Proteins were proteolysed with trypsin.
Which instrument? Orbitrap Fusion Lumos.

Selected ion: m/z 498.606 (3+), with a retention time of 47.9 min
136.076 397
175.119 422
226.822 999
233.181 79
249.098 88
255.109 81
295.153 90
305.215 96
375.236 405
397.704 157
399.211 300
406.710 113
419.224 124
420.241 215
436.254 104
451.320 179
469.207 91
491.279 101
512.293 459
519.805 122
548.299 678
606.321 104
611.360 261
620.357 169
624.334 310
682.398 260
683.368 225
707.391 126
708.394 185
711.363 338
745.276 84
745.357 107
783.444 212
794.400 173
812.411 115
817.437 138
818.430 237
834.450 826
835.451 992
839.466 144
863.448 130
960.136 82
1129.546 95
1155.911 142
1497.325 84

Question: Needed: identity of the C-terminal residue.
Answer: R = arginine.

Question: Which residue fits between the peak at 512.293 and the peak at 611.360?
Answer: The residue matching the gap of 99.067 is valine (V), residue mass 99.068.

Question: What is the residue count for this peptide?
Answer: It contains 11 residues.

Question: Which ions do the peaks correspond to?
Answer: immonium Y = 136.08, y1 = 175.12, y2-NH3 = 295.15, cleaved tag = 305.22, y3 = 399.21, b1 = 420.24, b2 = 491.28, y4 = 512.29, b3 = 548.30, y5 = 611.36, y6 = 682.40, a4 = 683.37, b4 = 711.36, y7 = 783.44, b5-H2O = 794.40, b5 = 812.41

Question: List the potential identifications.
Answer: (tmtpro)-DAGYTAVISHR
Reliability: high
Could also be: nothing close

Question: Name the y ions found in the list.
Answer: y1, y3, y4, y5, y6 and y7.

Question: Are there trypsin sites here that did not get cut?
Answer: Missed sites: 0.

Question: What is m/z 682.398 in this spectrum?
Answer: m/z 682.398 is due to y6, that is, the last 6 residues (AVISHR), charge 1+.